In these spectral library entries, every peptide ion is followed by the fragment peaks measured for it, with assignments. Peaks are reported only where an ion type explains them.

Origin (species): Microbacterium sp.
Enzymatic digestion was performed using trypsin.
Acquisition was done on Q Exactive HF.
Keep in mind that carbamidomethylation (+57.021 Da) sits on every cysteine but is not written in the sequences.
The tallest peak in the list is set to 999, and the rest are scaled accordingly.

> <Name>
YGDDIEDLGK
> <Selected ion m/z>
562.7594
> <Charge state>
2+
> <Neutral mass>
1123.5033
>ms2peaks
129.103 <37> "y1-H2O" / 136.076 <999> "immonium Y" / 193.098 <41> "a2" / 204.134 <78> "y2" / 221.093 <54> "b2" / 288.080 <28> "internal GDD" / 317.219 <140> "y3" / 432.245 <37> "y4" /
674.372 <45> "y6" / 789.395 <33> "y7" / 904.413 <52> "y8" / 961.449 <171> "y9"
$$$$
Probability: 99%

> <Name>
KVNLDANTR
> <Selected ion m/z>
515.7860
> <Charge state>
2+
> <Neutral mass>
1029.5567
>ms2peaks
84.081 <999> "immonium K-NH3" / 101.108 <90> "a1" / 200.177 <91> "a2" / 461.247 <150> "y4" / 576.271 <220> "y5" / 689.355 <134> "y6" / 803.399 <854> "y7" / 902.474 <318> "y8"
$$$$
Probability: 99%